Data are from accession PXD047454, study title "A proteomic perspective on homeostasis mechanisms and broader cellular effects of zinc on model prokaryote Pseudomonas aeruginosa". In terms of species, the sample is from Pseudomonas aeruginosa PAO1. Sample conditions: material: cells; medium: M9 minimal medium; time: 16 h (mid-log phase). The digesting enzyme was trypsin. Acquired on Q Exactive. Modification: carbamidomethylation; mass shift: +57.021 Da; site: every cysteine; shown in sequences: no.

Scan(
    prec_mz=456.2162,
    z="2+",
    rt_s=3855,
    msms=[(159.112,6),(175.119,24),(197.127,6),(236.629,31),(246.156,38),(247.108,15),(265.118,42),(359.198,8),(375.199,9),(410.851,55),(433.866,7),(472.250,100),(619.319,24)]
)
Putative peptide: EYFPEAR, secure, 99%
Mods: none | Formula: C42H58N10O13 | Monoisotopic mass: 910.4185 Da | Intensity explained: 73% | Measured neutral mass: 910.418 Da | Residues whose order the peaks leave open: E1-Y2
Fragment annotation:
mz,ion
175.119,y_1
236.629,y_4++
246.156,y_2
265.118,a_2
375.199,y_3
472.250,y_4
619.319,y_5